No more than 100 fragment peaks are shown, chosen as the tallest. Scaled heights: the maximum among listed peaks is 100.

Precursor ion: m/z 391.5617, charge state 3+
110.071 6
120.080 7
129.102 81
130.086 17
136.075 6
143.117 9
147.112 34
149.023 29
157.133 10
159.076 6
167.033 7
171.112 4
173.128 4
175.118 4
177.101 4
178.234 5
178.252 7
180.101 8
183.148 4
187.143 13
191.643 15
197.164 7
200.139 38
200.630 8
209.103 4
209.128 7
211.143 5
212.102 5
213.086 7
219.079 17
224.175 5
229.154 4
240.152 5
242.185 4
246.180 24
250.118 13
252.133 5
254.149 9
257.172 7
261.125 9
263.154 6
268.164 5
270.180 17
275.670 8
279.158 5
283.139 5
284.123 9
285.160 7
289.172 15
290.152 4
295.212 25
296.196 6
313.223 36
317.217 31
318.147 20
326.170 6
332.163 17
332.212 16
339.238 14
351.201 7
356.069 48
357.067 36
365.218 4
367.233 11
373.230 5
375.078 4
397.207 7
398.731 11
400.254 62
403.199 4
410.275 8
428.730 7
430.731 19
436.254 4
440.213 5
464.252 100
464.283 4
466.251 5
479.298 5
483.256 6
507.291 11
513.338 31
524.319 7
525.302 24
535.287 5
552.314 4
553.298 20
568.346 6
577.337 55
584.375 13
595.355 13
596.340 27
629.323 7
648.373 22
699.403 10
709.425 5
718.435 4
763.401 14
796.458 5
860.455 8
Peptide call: AKLPN(+0.98)AIM(+15.99)AVK, 99%
Mods: deamidation on N5 and oxidation on M8
Chemical formula: C52H93N13O15S
Share of listed intensity explained: 62%
Measured neutral mass: 1171.663 Da
Residues whose order the peaks leave open: A1-K2
Peak identities: y1 147.11, y2 246.18, y3 317.22, y4 464.25, y5 577.34, y5++ 289.17, y6 648.37, y7 763.40, y8 860.46, y8++ 430.73, b2 200.14, b3 313.22, b4 410.28, b5 525.30, b5++ 263.15, b6 596.34, b7 709.43, b8++ 428.73, y1-H2O 129.10, y1-NH3 130.09, y2-NH3 229.15, y4-CH4SO 400.25, y5-CH4SO 513.34, y5-CH4SO++ 257.17, y6-CH4SO 584.38, y7-CH4SO 699.40, y8-CH4SO 796.46, y8-CH4SO++ 398.73, b3-H2O 295.21, b3-NH3 296.20, b5-H2O 507.29, b5-H2O++ 254.15, a6 568.35, internal PN(+0.98)A 284.12, internal M(+15.99)AV 318.15, internal LPN(+0.98) 326.17, internal AIM(+15.99) 332.16, internal KLP 339.24, internal LPN(+0.98)A 397.21, internal AIM(+15.99)A 403.20

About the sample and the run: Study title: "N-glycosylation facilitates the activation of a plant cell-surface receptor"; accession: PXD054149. The sample was obtained from Arabidopsis thaliana. Recorded for this sample: material: seedlings, MIK2-HA gel band; genotype: 35S::MIK2-HA overexpression; time: 2 weeks; medium: 1/2 MS plates; extract: anti-HA immunoprecipitation, in-gel trypsin digest. Proteins were digested with trypsin. Instrument used: Orbitrap Fusion Lumos. Fragmentation used: HCD.